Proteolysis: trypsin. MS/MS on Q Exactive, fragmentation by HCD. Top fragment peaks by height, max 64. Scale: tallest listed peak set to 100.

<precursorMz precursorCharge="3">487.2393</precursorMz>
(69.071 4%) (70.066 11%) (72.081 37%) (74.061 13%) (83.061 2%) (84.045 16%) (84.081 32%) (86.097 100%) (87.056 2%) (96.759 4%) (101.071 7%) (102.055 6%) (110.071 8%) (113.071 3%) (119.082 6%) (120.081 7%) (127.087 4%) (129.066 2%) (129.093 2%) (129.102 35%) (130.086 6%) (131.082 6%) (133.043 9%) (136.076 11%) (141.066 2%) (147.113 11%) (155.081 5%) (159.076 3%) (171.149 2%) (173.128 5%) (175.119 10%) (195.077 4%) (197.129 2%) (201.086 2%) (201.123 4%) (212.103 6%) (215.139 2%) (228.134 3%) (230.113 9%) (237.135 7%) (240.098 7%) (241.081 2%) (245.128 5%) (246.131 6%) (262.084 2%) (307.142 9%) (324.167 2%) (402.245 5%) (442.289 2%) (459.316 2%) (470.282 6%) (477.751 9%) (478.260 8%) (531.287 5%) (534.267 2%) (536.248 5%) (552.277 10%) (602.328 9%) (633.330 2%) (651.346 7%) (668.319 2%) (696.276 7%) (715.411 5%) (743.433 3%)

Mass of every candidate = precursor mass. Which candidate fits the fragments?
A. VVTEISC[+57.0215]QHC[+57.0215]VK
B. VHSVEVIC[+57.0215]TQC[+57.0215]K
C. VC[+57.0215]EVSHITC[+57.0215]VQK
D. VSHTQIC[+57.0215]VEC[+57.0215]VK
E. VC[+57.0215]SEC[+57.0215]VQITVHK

B fits best.

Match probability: 0.99
Assignments:
72.081 → immonium V
74.061 → y1^2+
84.045 → immonium E-18
84.081 → immonium K-17
86.097 → immonium L/I
101.071 → immonium Q
102.055 → immonium E
110.071 → immonium H
129.102 → y1-18
130.086 → y1-17
133.043 → immonium C(cam)
147.113 → y1
212.103 → TQ-18 internal
230.113 → TQ internal
237.135 → b2
262.084 → C[+57.0215]T internal
307.142 → y2
324.167 → b3
534.267 → b5-18
536.248 → y4
552.277 → b5
633.330 → b6-18
651.346 → b6
696.276 → y5